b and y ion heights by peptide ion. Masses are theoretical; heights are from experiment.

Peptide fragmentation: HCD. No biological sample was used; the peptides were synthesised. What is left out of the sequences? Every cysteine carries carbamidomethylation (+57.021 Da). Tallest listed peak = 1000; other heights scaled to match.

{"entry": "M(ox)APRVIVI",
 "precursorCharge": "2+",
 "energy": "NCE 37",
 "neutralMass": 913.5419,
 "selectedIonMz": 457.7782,
 "mzs": [132.102,219.080,231.170,236.620,286.155,472.234,571.302,599.424,684.386,696.477,767.514,783.455],
 "intensities": [630,210,260,290,310,400,850,40,830,1000,120,180],
 "annotation": ["y1","b2","y2","b4 2+","b5 2+","b4","b5","y5","b6","y6","y7","b7"]}

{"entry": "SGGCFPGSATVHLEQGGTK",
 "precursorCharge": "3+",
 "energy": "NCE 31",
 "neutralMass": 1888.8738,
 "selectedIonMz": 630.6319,
 "mzs": [145.061,147.113,202.082,248.160,305.182,362.113,362.203,435.227,490.262,509.181,535.285,570.804,614.320,619.305,642.831,691.357,732.389,764.891,869.448,873.417,968.516,1069.564,1140.601,1227.633,1284.654,1381.707],
 "intensities": [80,60,70,20,20,130,40,40,50,30,20,30,60,90,130,1000,100,220,220,10,70,60,30,10,50,20],
 "annotation": ["b2","y1","b3","y2","y3","b4","y4","y8 2+","y5","b5","y10 2+","y11 2+","y12 2+","y6","y13 2+","y14 2+","y7","y15 2+","y8","y17 2+","y9","y10","y11","y12","y13","y14"]}

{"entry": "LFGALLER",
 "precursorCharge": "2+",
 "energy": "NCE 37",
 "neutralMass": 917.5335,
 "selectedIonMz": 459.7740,
 "mzs": [175.119,261.160,304.162,318.181,389.218,417.246,530.330,601.367,658.388,805.457],
 "intensities": [280,70,50,60,20,90,110,90,1000,310],
 "annotation": ["y1","b2","y2","b3","b4","y3","y4","y5","y6","y7"]}

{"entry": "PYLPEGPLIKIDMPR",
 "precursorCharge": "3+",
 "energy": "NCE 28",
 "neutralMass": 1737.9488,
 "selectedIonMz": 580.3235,
 "mzs": [175.119,261.123,374.207,380.213,403.212,518.239,541.823,570.334,631.323,634.855,657.324,683.382,739.924,759.418,821.455,867.461,872.502,980.545,1082.639,1139.661],
 "intensities": [10,390,160,10,80,20,20,110,60,50,20,1000,390,60,90,20,20,10,10,10],
 "annotation": ["y1","b2","b3","y6 2+","y3","y4","y9 2+","y10 2+","y5","y11 2+","b6","y12 2+","y13 2+","y6","y14 2+","b8","y7","b9","y9","y10"]}

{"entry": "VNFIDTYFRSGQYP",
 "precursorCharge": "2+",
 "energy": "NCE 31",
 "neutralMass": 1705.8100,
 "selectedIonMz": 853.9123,
 "mzs": [214.119,361.187,474.271,589.298,690.346,707.347,853.409,854.416,1000.477,1017.479,1118.526,1233.553,1346.638,1493.706],
 "intensities": [1000,710,40,30,30,380,190,710,10,370,430,960,320,130],
 "annotation": ["b2","b3","b4","b5","b6","y6","b7","y7","b8","y8","y9","y10","y11","y12"]}

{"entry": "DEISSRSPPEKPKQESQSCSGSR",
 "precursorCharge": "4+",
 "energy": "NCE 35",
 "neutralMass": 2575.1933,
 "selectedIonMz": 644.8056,
 "mzs": [175.119,203.606,245.077,262.151,283.621,319.172,327.137,344.667,358.161,388.183,391.167,406.204,436.709,445.193,485.235,566.235,570.288,599.299,601.288,627.281,630.299,641.985,653.267,662.331,670.996,675.807,682.332,688.326,711.343,726.378,739.854,740.354,775.358,778.049,781.326,804.376,821.063,852.902,854.929,868.358,898.445,901.429,962.474,997.400,1005.990,1098.506,1125.459,1226.601],
 "intensities": [90,20,1000,30,70,190,60,20,70,50,10,510,20,30,10,360,40,30,40,50,20,20,580,20,20,330,20,60,100,30,80,630,160,470,110,20,20,80,30,90,40,30,30,60,20,50,60,20],
 "annotation": ["y1","y4 2+","b2","y2","y5 2+","y3","y6 2+","b6 2+","b3","b7 2+","y7 2+","y4","b8 2+","b4","b9 2+","y5","b15 3+","b16 3+","y16 3+","y11 2+","y17 3+","b17 3+","y6","b12 2+","b18 3+","y12 2+","y18 3+","b6","y19 3+","b13 2+","y13 2+","y20 3+","b7","y21 3+","y7","y14 2+","y22 3+","y15 2+","b15 2+","y8","b16 2+","y16 2+","b17 2+","y9","b18 2+","b10","y10","b11"]}

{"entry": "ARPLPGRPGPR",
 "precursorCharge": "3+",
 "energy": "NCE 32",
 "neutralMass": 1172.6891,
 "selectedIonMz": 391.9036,
 "mzs": [175.119,213.627,228.146,272.172,291.677,320.188,325.198,329.193,368.714,374.732,425.256,426.246,438.282,451.770,473.783,500.296,592.357,736.421],
 "intensities": [240,130,190,50,20,20,10,80,450,170,70,590,280,110,1000,30,80,90],
 "annotation": ["y1","y4 2+","b2","y2","y5 2+","y6 2+","b3","y3","y7 2+","b7 2+","y8 2+","y4","b4","b9 2+","y9 2+","b10 2+","b6","y7"]}

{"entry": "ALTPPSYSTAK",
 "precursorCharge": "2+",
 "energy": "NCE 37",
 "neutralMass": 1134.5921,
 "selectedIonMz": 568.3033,
 "mzs": [147.113,185.128,218.150,286.176,319.198,377.193,406.230,425.719,569.293,656.325,753.378,850.430,951.478],
 "intensities": [100,490,50,110,60,230,100,740,110,170,1000,710,100],
 "annotation": ["y1","b2","y2","b3","y3","y7 2+","y4","y8 2+","y5","y6","y7","y8","y9"]}

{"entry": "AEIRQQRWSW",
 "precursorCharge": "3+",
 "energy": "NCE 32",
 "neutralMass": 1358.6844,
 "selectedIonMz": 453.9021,
 "mzs": [201.087,205.097,292.129,441.749,470.272,523.768,534.789,578.305,580.310,634.310,644.831,762.368,890.427],
 "intensities": [100,80,50,110,10,100,30,100,1000,20,480,20,40],
 "annotation": ["b2","y1","y2","b7 2+","b4","y7 2+","b8 2+","b9 2+","y8 2+","y4","y9 2+","y5","y6"]}

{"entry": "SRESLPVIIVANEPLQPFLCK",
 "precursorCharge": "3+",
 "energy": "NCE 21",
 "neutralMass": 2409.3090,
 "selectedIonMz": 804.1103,
 "mzs": [147.113,307.143,420.228,441.756,498.298,501.776,547.832,566.297,567.296,573.299,583.351,623.318,640.372,658.837,664.349,704.893,708.371,753.420,764.913,769.420,792.407,809.962,821.455,873.991,882.504,905.491,995.588,996.052,1002.544,1052.594,1094.657,1131.587,1132.609,1165.694,1245.630,1279.737,1316.667,1408.779,1415.735],
 "intensities": [89,375,107,339,964,411,911,36,36,143,393,71,143,89,1000,929,71,54,18,143,161,71,18,286,428,36,357,54,1000,107,161,143,107,107,339,36,179,143,54],
 "annotation": ["y1","y2","y3","b8 2+","b9 2+","y8 2+","b10 2+","y9 2+","y4","b5","b11 2+","y10 2+","b12 2+","y11 2+","y5","b13 2+","y12 2+","b14 2+","y13 2+","b7","y6","b15 2+","y14 2+","b16 2+","b8","y7","b9","b18 2+","y8","b19 2+","b10","y9","b20 2+","b11","y10","b12","y11","b13","y12"]}

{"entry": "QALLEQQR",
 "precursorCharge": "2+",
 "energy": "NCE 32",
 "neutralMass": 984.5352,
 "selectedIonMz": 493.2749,
 "mzs": [175.119,200.103,303.178,313.187,337.185,393.727,431.236,560.279,673.363,786.447,857.484],
 "intensities": [145,217,116,145,58,29,420,1000,753,667,130],
 "annotation": ["y1","b2","y2","b3","y5 2+","y6 2+","y3","y4","y5","y6","y7"]}

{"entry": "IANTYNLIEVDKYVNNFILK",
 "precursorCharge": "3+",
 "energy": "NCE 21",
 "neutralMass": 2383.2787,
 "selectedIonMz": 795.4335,
 "mzs": [185.128,260.197,299.171,400.219,563.282,569.835,627.348,676.882,741.404,748.435,797.946,847.504,854.488,911.509,993.041,1010.567,1043.565,1100.586,1136.105],
 "intensities": [591,23,159,136,68,45,23,23,114,45,136,23,68,341,432,23,341,1000,364],
 "annotation": ["b2","y2","b3","b4","b5","y9 2+","y10 2+","y11 2+","y12 2+","y6","y13 2+","y7","y14 2+","y15 2+","y16 2+","y8","y17 2+","y18 2+","y19 2+"]}

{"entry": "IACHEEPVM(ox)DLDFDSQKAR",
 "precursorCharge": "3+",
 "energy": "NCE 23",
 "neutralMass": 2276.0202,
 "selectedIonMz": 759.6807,
 "mzs": [426.222,599.747,966.464,966.941],
 "intensities": [1000,1000,1000,1000],
 "annotation": ["y7 2+","b10 2+","y8","y16 2+"]}